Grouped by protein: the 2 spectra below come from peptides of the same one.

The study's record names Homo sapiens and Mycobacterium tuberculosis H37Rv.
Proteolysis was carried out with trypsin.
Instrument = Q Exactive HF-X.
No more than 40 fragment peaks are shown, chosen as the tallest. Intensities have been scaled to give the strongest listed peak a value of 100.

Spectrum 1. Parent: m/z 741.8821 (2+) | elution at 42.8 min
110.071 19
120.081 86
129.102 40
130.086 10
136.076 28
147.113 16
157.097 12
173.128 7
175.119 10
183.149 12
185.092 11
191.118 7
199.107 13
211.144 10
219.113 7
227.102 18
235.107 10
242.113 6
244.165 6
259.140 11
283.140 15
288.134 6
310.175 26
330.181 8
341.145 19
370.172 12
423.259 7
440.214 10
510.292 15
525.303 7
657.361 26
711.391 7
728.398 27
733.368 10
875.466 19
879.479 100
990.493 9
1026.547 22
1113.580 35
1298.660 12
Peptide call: SPGQSFPASQAHLR (prob. 90%)
Assignments: 110.071 H immonium | 120.081 F immonium | 157.097 a2 | 175.119 y1 | 185.092 b2 | 235.107 int SF | 242.113 b3 | 283.140 int PGQ | 370.172 b4 | 711.391 y6 | 733.368 precursor-NH3(2+) | 879.479 y8 | 1026.547 y9 | 1113.580 y10 | 1298.660 y12

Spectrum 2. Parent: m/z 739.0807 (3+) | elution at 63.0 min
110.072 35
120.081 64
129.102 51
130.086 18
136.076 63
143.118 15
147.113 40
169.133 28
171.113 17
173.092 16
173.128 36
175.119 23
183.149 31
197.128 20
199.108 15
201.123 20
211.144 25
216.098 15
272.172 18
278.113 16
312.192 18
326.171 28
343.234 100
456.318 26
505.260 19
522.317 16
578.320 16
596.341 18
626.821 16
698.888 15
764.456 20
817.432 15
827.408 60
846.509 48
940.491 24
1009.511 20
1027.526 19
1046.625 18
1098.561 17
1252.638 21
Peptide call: LMRPEAELSAATVYNLLPVK (prob. 99%)
Assignments: 129.102 y1-H2O | 130.086 y1-NH3 | 136.076 Y immonium | 147.113 y1 | 169.133 int PV-CO | 173.092 int AT | 183.149 int LP-CO | 197.128 int PV | 201.123 b3(2+) | 211.144 int LP | 278.113 int YN | 343.234 y3 | 456.318 y4 | 505.260 b9-H2O(2+) | 626.821 b12-H2O(2+) | 827.408 b7 | 846.509 y7 | 940.491 b8 | 1009.511 b9-H2O | 1027.526 b9 | 1046.625 y9 | 1098.561 b10 | 1252.638 b12-H2O

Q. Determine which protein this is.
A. Alpha-2-macroglobulin (A2M, Q7SIH1, Bos taurus).